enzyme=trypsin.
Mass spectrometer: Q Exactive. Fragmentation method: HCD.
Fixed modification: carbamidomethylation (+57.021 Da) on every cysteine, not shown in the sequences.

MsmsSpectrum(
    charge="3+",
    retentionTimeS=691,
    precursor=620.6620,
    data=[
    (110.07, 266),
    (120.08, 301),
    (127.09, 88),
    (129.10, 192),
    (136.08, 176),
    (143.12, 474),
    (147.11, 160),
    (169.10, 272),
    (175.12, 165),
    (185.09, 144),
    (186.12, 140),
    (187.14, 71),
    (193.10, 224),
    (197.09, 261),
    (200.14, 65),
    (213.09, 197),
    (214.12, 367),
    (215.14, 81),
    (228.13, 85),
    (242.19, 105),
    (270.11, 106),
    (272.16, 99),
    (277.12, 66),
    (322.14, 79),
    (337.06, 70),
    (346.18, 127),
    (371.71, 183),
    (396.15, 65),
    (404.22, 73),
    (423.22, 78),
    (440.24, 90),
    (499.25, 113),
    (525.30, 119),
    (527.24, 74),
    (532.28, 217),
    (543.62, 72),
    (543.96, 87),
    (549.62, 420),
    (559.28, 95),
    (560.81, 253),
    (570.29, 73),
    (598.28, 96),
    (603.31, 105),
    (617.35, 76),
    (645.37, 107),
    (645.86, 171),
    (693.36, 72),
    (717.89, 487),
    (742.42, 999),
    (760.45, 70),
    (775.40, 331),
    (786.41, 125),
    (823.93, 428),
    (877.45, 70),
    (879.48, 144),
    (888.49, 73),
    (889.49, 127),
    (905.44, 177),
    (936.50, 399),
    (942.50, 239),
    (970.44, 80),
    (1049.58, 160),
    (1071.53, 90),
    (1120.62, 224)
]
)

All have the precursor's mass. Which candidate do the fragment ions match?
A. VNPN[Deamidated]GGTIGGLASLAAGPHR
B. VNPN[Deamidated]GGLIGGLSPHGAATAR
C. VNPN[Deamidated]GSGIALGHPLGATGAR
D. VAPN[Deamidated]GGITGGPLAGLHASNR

C (VNPN[Deamidated]GSGIALGHPLGATGAR). The number of matched b and y ions is 9 for A, 5 for B, 20 for C and 2 for D.

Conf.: 0.99
Ions assigned: {"Imm-H": 110.07, "y1": 175.12, "int. PN[Deamidated]-CO": 185.09, "a2": 186.12, "b2-NH3": 197.09, "int. PN[Deamidated]": 213.09, "b2": 214.12, "int. PN[Deamidated]G": 270.11, "y8++": 371.71, "y4": 404.22, "y9++": 440.24, "y11++": 525.30, "int. PN[Deamidated]GSGI": 527.24, "y6": 532.28, "y18+++": 549.62, "y12++": 560.81, "y13++": 617.35, "y7": 645.37, "y14++": 645.86, "b15++": 693.36, "y16++": 717.89, "y8": 742.42, "y17++": 775.40, "y18++": 823.93, "y9": 879.48, "y10": 936.50, "y11": 1049.58, "y12": 1120.62}